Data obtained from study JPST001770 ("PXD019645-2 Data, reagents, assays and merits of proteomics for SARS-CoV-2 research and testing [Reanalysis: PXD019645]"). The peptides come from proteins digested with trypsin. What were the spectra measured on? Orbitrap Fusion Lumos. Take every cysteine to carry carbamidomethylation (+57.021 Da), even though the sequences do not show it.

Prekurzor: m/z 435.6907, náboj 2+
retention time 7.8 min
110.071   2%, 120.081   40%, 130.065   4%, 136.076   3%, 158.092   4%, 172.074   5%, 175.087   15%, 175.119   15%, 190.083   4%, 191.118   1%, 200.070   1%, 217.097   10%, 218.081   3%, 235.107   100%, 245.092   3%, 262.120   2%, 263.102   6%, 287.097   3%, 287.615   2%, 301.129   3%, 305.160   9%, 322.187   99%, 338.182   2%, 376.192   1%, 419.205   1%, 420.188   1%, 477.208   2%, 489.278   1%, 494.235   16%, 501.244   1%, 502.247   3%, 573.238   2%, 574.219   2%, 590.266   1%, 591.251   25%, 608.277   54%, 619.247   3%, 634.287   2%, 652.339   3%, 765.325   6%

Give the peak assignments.
175.119 [y1 +R] | 322.187 [y2 +F] | 494.235 [y4 +GD] | 608.277 [y5 +N] | 263.102 [b2 +DF] | 158.092 [y1-NH3] | 305.160 [y2-NH3] | 419.205 [y3-H2O] | 420.188 [y3-NH3] | 477.208 [y4-NH3] | 590.266 [y5-H2O] | 591.251 [y5-NH3] | 245.092 [b2-H2O] | 235.107 [a2] | 262.120 [int. FN] | 287.097 [int. NGD] | 120.081 [imm. F]

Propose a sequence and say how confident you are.
DFNGDFR, probability 0.95

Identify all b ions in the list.
b2.

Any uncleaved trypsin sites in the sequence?
There are none.

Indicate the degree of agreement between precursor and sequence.
Theoretical m/z 435.6907; mass error +0.1 ppm.

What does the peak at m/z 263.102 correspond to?
It is b2 at m/z 263.102: the first 2 residues (DF), charge 1+.